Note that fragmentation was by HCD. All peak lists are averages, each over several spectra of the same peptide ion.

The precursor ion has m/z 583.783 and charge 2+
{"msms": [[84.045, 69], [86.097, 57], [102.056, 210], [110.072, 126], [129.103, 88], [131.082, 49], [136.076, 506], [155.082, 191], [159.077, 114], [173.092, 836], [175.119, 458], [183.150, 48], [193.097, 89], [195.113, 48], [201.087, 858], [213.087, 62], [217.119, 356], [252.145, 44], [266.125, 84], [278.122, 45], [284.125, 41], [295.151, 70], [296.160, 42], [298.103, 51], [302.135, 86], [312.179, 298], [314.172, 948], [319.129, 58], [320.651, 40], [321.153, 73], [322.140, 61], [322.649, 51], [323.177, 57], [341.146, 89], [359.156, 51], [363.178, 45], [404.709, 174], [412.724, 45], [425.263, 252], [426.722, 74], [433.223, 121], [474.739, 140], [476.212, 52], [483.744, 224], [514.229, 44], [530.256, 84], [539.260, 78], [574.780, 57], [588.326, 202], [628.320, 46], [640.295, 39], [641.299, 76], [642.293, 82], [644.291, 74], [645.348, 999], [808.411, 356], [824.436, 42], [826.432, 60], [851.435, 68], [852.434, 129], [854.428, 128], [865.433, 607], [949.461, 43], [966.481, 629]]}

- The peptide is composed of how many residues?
  It contains 10 residues.

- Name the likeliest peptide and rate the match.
  AETGYGYIHR
Estimated confidence: secure

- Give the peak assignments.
  175.119  y1
312.179  y2
425.263  y3
588.326  y4
645.348  y5
323.177  y5++
808.411  y6
404.709  y6++
865.433  y7
433.223  y7++
966.481  y8
483.744  y8++
201.087  b2
302.135  b3
359.156  b4
295.151  y2-NH3
628.320  y5-NH3
949.461  y8-NH3
474.739  y8-H2O++
539.260  y9-H2O++
284.125  b3-H2O
341.146  b4-H2O
173.092  a2
574.780  parent-H2O++
131.082  internal TG-CO
159.077  internal TG
322.140  internal TGY
84.045  immonium E-H2O
86.097  immonium L/I
102.056  immonium E
110.072  immonium H
136.076  immonium Y

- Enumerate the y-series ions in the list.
  y1, y2, y3, y4, y5, y6, y7 and y8.

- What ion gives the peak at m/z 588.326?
  The annotation at m/z 588.326 is y4, which stands for the last 4 residues (YIHR), charge 1+.

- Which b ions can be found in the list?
  b2, b3 and b4.